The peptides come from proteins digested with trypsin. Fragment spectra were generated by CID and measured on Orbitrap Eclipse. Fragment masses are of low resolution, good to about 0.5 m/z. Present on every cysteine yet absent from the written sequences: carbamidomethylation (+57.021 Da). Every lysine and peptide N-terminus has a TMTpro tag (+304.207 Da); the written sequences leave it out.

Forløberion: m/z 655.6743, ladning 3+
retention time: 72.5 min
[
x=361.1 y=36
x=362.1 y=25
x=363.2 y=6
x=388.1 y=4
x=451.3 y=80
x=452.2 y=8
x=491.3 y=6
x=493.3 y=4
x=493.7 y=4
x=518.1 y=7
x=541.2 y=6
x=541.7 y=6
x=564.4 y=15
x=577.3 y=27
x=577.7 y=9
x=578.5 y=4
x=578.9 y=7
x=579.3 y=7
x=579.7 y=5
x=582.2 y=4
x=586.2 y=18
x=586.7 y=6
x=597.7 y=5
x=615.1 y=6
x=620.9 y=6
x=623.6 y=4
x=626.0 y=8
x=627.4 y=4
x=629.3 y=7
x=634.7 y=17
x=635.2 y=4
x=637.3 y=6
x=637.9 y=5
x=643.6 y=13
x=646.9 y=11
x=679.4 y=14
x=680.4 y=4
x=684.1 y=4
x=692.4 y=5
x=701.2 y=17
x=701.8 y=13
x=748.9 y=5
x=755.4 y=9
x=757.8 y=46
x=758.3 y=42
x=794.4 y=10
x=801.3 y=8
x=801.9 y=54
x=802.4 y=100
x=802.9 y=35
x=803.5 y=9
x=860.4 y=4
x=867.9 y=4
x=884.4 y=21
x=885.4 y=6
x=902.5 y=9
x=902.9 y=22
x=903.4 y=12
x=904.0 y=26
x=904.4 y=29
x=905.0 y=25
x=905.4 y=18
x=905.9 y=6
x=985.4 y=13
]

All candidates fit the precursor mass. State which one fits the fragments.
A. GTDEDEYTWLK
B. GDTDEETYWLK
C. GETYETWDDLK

The answer is C.

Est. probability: 0.99
Peak labels:
y10^2	802.4
y1	451.3
b10^2	757.8
b7-H2O^2	577.3
b5	884.4
b7^2	586.2
b9^2	701.2
y2	564.4
y3	679.4
b6	985.4
b8^2	643.6
y4	794.4
b4	755.4
y1 isotope	452.2
b2	491.3
y6^2	541.2
b5 isotope	885.4
y3 isotope	680.4
b6^2	493.3